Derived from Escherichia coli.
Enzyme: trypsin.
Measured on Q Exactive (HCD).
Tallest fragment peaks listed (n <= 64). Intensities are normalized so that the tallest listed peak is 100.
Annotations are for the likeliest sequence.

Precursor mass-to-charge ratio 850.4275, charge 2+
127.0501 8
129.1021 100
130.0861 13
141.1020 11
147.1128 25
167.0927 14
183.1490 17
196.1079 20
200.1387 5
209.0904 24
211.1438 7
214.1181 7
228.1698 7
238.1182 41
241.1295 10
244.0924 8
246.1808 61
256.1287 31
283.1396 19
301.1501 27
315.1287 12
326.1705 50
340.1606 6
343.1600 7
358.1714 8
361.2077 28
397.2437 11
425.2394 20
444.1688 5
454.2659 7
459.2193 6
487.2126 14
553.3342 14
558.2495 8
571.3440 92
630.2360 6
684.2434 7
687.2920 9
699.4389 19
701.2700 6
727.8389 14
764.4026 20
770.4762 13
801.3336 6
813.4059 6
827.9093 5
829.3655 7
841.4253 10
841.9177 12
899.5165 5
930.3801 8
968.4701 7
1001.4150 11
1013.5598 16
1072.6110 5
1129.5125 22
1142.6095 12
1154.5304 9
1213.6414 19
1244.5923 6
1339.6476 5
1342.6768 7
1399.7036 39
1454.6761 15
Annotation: 129.1021 y1-H2O; 130.0861 y1-NH3; 147.1128 y1; 183.1490 int(PI-CO); 200.1387 int(AK); 211.1438 int(PI); 228.1698 y2-H2O; 244.0924 int(EN); 246.1808 y2; 283.1396 b2-H2O; 301.1501 b2; 315.1287 int(AEN); 326.1705 int(PID); 340.1606 b3-H2O; 358.1714 b3; 361.2077 y3; 425.2394 int(PIDV); 444.1688 int(EAEN); 454.2659 int(KPID); 459.2193 a4; 487.2126 b4; 553.3342 y5-H2O; 558.2495 b5; 571.3440 y5; 687.2920 b6; 699.4389 y6; 727.8389 b13 2+; 764.4026 y14 2+; 770.4762 y7; 801.3336 b7; 841.4253 prec-H2O 2+; 841.9177 prec-NH3 2+; 899.5165 y8; 930.3801 b8; 1001.4150 b9; 1013.5598 y9; 1129.5125 b10; 1142.6095 y10; 1213.6414 y11; 1339.6476 b12; 1342.6768 y12; 1399.7036 y13; 1454.6761 b13
Shortlist: {"(cam)-DKGEAENEAKPIDVK": 0.85, "D(cam)KGEAENEAKPIDVK": 0.05}
Modified residues: carbamidomethylation on the N-terminus; Chemical formula: C71H118N20O28; Monoisotopic mass: 1698.8424 Da; Precursor mass error: -1.2 ppm; Protein match: NADH-quinone oxidoreductase subunit I (nuoI, P0AFD8); Protein positions: 162-176; Measured neutral mass: 1698.840 Da